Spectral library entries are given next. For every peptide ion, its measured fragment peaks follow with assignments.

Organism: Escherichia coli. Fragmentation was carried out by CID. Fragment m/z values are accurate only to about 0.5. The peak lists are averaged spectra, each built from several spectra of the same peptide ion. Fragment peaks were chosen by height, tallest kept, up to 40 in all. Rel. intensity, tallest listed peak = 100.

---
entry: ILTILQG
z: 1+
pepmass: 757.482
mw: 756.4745
mass_to_charge: [682.30, 664.20, 554.20, 536.20, 665.20, 423.20, 683.40, 441.10, 739.50, 740.30, 526.30, 551.20, 552.20, 647.30, 555.30, 531.30, 310.20, 569.30, 537.20, 317.20, 654.40, 570.20, 534.10, 328.10, 413.20, 509.30, 722.30, 508.30, 424.20, 741.30, 442.20, 655.30, 430.30, 395.10, 637.40, 684.00, 721.30, 666.30, 491.20, 532.30]
abundance: [100, 68, 61, 52, 34, 29, 28, 28, 18, 18, 13, 13, 11, 9, 8, 8, 8, 8, 7, 6, 6, 6, 6, 5, 5, 5, 4, 4, 4, 4, 4, 3, 3, 3, 3, 3, 3, 3, 3, 3]
ion: ["b6", "b6-H2O", "b5", "b5-H2O", "b6-H2O+i", "b4-H2O", "b6+i", "b4", "precursor-H2O", null, "a5", null, null, null, "b5+i", "y5", null, null, "b5-H2O+i", null, null, null, null, null, null, null, null, null, "b4-H2O+i", null, "b4+i", null, null, null, null, null, null, null, null, "y5+i"]
Match confidence: highly likely
Other contenders: LITIIQG (less likely)

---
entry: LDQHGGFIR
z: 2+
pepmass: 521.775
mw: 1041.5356
mass_to_charge: [399.00, 513.00, 549.20, 686.30, 399.80, 407.70, 390.10, 465.40, 513.90, 550.20, 494.30, 687.30, 504.10, 620.30, 482.10, 492.20, 343.70, 466.20, 500.50, 390.80, 868.20, 412.70, 510.20, 579.90, 249.10, 499.50, 505.00, 814.40, 448.00, 551.20, 474.10, 482.90, 288.30, 402.50, 344.40, 175.10, 470.30, 509.30, 477.10, 490.80]
abundance: [100, 44, 34, 27, 22, 16, 16, 15, 14, 12, 9, 9, 8, 7, 7, 6, 6, 6, 5, 5, 4, 4, 4, 4, 4, 4, 3, 3, 3, 3, 3, 3, 3, 3, 3, 3, 3, 3, 2, 2]
ion: [null, "precursor-H2O^2", "y5", "y6", null, "y7^2", null, "y8^2", null, "y5+i", "b4", "y6+i", null, null, null, "y4", "y6^2", null, null, null, null, null, null, null, null, null, null, "y7", null, "b5", null, null, null, null, null, "y1", null, null, "b4-NH3", null]
Match confidence: almost certain